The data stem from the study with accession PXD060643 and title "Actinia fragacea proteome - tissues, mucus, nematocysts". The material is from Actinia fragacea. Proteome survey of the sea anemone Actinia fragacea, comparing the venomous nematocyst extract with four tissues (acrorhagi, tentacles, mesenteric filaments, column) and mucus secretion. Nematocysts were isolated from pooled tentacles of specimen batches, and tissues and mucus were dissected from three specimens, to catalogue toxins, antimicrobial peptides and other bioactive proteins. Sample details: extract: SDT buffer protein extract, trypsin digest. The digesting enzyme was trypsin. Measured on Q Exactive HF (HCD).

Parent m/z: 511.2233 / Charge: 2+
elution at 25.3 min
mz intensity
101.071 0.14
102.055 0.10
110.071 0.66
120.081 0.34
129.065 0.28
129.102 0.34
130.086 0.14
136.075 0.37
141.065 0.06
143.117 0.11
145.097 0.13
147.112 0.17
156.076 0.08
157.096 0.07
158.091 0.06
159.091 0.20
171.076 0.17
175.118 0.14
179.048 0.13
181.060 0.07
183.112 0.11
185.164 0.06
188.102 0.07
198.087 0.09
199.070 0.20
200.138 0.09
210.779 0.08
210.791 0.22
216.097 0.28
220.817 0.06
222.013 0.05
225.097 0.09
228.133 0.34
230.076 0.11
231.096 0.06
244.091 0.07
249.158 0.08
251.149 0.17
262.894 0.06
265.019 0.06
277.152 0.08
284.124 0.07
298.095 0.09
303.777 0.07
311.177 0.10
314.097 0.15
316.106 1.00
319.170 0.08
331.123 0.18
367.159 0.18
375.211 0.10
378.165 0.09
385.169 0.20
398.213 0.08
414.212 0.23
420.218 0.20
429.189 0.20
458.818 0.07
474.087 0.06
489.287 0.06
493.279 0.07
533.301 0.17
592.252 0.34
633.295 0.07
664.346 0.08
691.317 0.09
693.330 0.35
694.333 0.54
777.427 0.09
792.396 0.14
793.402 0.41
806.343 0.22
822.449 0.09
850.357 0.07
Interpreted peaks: 179.048 y(1) +C[+57.0215], 316.106 y(2) +H, 429.189 y(3) +L, 592.252 y(4) +Y, 691.317 y(5) +V, 806.343 y(6) +D, 216.097 b(2) +TN, 331.123 b(3) +D, 298.095 y(2)-H2O, 198.087 b(2)-H2O, 199.070 b(2)-NH3, 314.097 b(3)-NH3, 188.102 a(2), 378.165 DVY internal, 414.212 YLH internal, 110.071 imm(H), 136.075 imm(Y)
Ranking:
  TNDVYLHC[+57.0215] (confidence 99%)
Modifications: carbamidomethylation on C8
Molecular formula: C43H64N12O15S
Theoretical neutral mass: 1020.4335 Da
Precursor mass error: -1.4 ppm
Intensity explained: 36%
Bond coverage: 6 of 7
From protein: ZP domain-containing protein-like (LOC116286477, A0A6P8H8V9)
Residues: 275-282
Neutral mass: 1020.432 Da
Cleavage: one end was not made by the enzyme
Order taken from the database: T1-N2